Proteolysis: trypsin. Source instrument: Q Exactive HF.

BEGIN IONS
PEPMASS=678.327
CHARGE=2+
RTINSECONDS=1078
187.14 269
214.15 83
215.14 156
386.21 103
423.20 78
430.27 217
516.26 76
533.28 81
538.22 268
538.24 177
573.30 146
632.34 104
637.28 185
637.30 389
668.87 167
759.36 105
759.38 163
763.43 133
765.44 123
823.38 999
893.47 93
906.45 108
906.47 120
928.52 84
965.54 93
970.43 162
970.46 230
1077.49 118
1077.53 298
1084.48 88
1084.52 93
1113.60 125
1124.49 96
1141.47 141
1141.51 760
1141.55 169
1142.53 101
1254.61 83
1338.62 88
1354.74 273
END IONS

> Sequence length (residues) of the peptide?
A total of 11 residues.

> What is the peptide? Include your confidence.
{"TLGNFWVDM(ox)TR": "99%"}

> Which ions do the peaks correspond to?
823.38	y6
1141.51	y9
637.30	y5
187.14	a2
538.22	y4
970.43	y7
215.14	b2
906.45	y7-CH4SO
386.21	b4
1124.49	y9-NH3
1084.48	y8
1254.61	y10
533.28	b5
423.20	y3
516.26	b5-NH3

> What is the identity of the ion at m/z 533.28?
The peak at m/z 533.28 comes from b5, that is, the first 5 residues (TLGNF), charge 1+.

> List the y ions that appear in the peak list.
y3, y4, y5, y6, y7, y8, y9 and y10.

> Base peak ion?
You are looking at y6 at m/z 823.38, which corresponds to the last 6 residues (WVDMTR), charge 1+.

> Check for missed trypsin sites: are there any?
Zero missed sites.